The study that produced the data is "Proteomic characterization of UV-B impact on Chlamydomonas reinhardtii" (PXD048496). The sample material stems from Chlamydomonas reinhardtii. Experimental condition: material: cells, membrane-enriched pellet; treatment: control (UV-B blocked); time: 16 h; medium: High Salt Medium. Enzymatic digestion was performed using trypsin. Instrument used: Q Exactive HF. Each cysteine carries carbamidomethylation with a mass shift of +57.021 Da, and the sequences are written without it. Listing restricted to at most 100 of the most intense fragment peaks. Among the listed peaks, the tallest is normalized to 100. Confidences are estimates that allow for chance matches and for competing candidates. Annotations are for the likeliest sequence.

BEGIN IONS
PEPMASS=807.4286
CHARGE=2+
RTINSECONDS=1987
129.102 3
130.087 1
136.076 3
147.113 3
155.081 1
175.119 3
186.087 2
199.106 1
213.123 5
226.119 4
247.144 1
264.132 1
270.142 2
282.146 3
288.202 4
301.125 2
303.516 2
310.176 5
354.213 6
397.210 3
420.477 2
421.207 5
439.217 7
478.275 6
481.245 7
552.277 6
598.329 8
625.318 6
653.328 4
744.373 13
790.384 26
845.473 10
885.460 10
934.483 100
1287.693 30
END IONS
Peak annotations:
* 147.113 = y1 +K
* 310.176 = y2 +Y
* 439.217 = y3 +E
* 934.483 = y8
* 1287.693 = y12
* 213.123 = b2 +[+27.9949]-LA
* 481.245 = b5 +NPG
* 552.277 = b6 +A
* 129.102 = y1-H2O
* 130.087 = y1-NH3
* 421.207 = y3-H2O
* 155.081 = internal PG
* 186.087 = internal AN
* 226.119 = internal PGA
* 354.213 = internal PGAK
* 397.210 = internal PGIE
* 625.318 = internal PGIEVE
* 136.076 = Y immonium
Rank 1: [+27.9949]-LANPGAKPGIEVEYK - very likely, 90%
Modified residues: formylation on the N-terminus; Molecular formula: C73H116N18O23; Precursor mass error: -2.1 ppm; Share of listed intensity explained: 66%; Backbone bonds with an ion: 8 of 14; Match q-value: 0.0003; Measured neutral mass: 1612.843 Da; Order taken from the database: L1-A2, P4-G5, P8-V12